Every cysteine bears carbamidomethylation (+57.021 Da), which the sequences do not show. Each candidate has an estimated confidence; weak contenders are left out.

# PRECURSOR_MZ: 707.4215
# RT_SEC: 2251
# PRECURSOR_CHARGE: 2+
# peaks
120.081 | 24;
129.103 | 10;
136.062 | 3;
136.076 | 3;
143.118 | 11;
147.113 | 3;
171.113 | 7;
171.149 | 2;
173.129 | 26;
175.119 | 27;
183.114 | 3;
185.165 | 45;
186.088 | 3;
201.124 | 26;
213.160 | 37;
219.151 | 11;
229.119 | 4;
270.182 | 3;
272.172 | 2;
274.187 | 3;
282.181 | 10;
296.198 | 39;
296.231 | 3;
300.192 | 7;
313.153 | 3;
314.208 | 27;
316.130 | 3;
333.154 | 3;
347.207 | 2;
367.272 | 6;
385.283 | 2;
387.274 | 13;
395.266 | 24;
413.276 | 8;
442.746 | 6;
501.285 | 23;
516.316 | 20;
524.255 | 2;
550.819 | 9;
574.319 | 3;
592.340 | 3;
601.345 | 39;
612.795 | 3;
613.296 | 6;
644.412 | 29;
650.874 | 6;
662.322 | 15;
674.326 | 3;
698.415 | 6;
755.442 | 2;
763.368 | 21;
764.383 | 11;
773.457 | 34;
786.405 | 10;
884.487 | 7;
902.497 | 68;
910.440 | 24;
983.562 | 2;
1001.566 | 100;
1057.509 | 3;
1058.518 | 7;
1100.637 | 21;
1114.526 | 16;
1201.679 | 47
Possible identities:
1. LVTVVEEKELVR	almost certain
Chemical formula: C63H112N16O20 | Intensity explained: 76% | Bond coverage: 11 of 11 | Protein: Helicase SRCAP (SRCAP, Q6ZRS2) | Neutral mass: 1412.828 Da
Annotation: 175.119 (y1), 274.187 (y2), 387.274 (y3), 516.316 (y4), 644.412 (y5), 773.457 (y6), 902.497 (y7), 1001.566 (y8), 501.285 (y8++), 1100.637 (y9), 550.819 (y9++), 1201.679 (y10), 601.345 (y10++), 650.874 (y11++), 213.160 (b2), 314.208 (b3), 413.276 (b4), 755.442 (y6-H2O), 884.487 (y7-H2O), 442.746 (y7-H2O++), 983.562 (y8-H2O), 592.340 (y10-H2O++), 296.198 (b3-H2O), 395.266 (b4-H2O), 185.165 (a2), 385.283 (a4), 698.415 (precursor-H2O++), 173.129 (int VT-CO), 183.114 (int VT-H2O), 201.124 (int VT), 229.119 (int VE), 282.181 (int VTV-H2O), 300.192 (int VTV)

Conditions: The sample analysed here came from Homo sapiens. Digestion: trypsin. The experiment used HCD for fragmentation.